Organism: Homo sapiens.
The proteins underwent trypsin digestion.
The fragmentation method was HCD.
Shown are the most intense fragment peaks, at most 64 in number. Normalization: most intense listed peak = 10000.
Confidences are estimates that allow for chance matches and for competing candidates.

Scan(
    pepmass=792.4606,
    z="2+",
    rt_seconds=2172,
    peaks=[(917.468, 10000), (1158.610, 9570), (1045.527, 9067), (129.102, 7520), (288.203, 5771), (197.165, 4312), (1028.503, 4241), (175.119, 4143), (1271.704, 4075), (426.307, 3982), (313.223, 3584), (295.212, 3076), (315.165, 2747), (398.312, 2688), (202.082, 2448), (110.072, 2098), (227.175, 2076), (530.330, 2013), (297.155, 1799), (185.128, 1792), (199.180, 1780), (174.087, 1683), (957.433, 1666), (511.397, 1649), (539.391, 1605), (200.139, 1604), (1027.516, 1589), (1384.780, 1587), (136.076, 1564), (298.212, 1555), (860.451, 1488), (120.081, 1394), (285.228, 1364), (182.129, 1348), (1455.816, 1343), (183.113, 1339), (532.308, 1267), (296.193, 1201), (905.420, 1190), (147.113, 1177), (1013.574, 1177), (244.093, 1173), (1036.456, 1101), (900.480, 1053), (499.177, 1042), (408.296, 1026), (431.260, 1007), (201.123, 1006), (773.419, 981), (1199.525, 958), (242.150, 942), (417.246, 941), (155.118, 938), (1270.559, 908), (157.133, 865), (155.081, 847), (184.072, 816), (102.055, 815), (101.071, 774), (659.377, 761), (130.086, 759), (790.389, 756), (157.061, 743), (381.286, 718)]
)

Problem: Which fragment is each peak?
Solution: 175.119 [y1], 288.203 [y2], 417.246 [y3], 530.330 [y4], 659.377 [y5], 773.419 [y6], 860.451 [y7], 917.468 [y8], 1045.527 [y9], 1158.610 [y10], 1271.704 [y11], 1384.780 [y12], 1455.816 [y13], 200.139 [b2], 313.223 [b3], 426.307 [b4], 539.391 [b5], 1027.516 [y9-H2O], 1028.503 [y9-NH3], 182.129 [b2-H2O], 183.113 [b2-NH3], 295.212 [b3-H2O], 296.193 [b3-NH3], 408.296 [b4-H2O], 285.228 [a3], 398.312 [a4], 511.397 [a5], 157.133 [internal AL-CO], 174.087 [internal SN-CO], 184.072 [internal SN-H2O], 185.128 [internal AL], 199.180 [internal LL-CO], 202.082 [internal SN], 227.175 [internal LL], 242.150 [internal LQ], 244.093 [internal NE], 298.212 [internal ALL], 101.071 [imm. Q], 102.055 [imm. E]

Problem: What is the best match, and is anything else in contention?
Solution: KALLLQGSNEIEIR
Probability correct: 99%

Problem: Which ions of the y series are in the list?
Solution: y1, y2, y3, y4, y5, y6, y7, y8, y9, y10, y11, y12 and y13.

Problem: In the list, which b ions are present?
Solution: b2, b3, b4 and b5.